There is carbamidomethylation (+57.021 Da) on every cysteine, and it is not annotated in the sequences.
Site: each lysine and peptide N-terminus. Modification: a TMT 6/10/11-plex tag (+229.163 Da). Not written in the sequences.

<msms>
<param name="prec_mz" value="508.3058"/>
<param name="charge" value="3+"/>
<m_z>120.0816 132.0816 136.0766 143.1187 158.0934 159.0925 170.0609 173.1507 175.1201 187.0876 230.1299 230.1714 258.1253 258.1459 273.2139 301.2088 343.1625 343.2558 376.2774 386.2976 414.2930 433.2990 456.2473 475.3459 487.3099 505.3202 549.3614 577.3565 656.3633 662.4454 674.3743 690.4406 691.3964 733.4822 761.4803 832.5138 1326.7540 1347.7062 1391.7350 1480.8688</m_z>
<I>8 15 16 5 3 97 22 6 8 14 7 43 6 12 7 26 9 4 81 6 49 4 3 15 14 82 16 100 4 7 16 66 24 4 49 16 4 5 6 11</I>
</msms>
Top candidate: ALYLAAWEK
ID confidence: firm
Modified residues: only the fixed ones; Chemical formula: C68[13C]8H117N13[15N]2O17; Monoisotopic mass: 1521.8961 Da; Mass error: -0.3 ppm; Intensity explained: 82%; Cleavages seen: 8 of 8; Protein's organism: Cupriavidus necator; Order not shown by the fragments: none
Assigned peaks: 376.2774: y1; 505.3202: y2; 691.3964: y3; 301.2088: b1; 414.2930: b2; 577.3565: b3; 690.4406: b4; 761.4803: b5; 832.5138: b6; 487.3099: y2-H2O; 674.3743: y3-NH3; 273.2139: a1; 386.2976: a2; 549.3614: a3; 662.4454: a4; 733.4822: a5; 230.1299: internal AW-CO; 258.1253: internal AW; 136.0766: Y immonium; 159.0925: W immonium; 230.1714: tag ion

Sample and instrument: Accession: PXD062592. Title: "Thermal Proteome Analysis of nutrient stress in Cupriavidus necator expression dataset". organism=Cupriavidus necator H16. Sample conditions: strain: H16; material: cells. Protease used: trypsin. Measurements were performed with Q Exactive as the instrument. Fragments with a clear isotope pattern were recalculated as singly charged ions.